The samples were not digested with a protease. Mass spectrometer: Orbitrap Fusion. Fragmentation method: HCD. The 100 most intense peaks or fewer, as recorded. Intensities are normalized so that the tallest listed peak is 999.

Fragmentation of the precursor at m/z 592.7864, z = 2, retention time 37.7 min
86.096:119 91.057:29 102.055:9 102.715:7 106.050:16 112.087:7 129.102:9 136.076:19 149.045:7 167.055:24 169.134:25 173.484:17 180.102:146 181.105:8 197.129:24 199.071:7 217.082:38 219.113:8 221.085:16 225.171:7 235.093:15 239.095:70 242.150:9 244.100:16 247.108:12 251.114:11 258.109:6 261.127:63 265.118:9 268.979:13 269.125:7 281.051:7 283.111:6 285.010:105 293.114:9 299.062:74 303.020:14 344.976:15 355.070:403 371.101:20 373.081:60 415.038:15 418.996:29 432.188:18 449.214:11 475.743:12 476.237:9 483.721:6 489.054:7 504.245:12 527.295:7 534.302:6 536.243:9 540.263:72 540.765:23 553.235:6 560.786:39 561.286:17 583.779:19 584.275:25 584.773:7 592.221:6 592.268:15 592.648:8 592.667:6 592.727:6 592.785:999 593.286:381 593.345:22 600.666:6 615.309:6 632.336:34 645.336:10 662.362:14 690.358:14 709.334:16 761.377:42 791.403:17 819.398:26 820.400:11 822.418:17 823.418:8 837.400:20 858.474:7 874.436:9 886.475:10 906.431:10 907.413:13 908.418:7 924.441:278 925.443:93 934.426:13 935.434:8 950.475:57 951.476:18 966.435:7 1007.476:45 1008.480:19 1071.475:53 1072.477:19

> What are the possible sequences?
IM(ox)YERLQES
Confidence: 99%

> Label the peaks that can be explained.
592.79 [precursor++]; 593.29 [precursor++ M+1]; 924.44 [y7+]; 86.10 [Imm-L/I]; 925.44 [y7+ M+1]; 540.26 [b8++]; 261.13 [b2+]; 950.48 [b7+]; 1071.48 [y8+]; 1007.48 [y8-CH4SO+]; 761.38 [y6+]; 560.79 [precursor-CH4SO++]; 217.08 [y2-H2O+]; 632.34 [y5+]; 584.28 [precursor-NH3++]; 197.13 [b2-CH4SO+]; 540.77 [b8++ M+1]; 136.08 [Imm-Y]; 1072.48 [y8+ M+1]; 1008.48 [y8-CH4SO+ M+1]; 583.78 [precursor-H2O++]; 951.48 [b7+ M+1]; 561.29 [precursor-CH4SO++ M+1]; 822.42 [b6+]; 106.05 [y1+]; 709.33 [b5+]; 235.09 [y2+]; 907.41 [y7-NH3+]; 504.25 [y8-CH4SO++]; 475.74 [b7++]; 449.21 [int. YER]; 886.48 [b7-CH4SO+]; 906.43 [y7-H2O+]; 645.34 [b5-CH4SO+]; 102.06 [Imm-E]; 476.24 [y4+]; 536.24 [y8++]; 823.42 [b6+ M+1]; 908.42 [y7-NH3+ M+1]; 112.09 [Imm-R-NH3]; 527.30 [int. ERLQ]; 584.77 [precursor-NH3++ M+1]; 615.31 [y5-NH3+]; 553.24 [b4+]

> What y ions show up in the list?
y1, y2, y4, y5, y6, y7 and y8.

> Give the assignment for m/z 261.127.
At m/z 261.127 the ion is b2+, which denotes the first 2 residues (IM), charge 1+.

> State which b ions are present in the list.
b2, b4, b5, b6, b7 and b8.

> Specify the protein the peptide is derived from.
Nuclear valosin-containing protein-like (NVL, O15381), residues 845 to 853.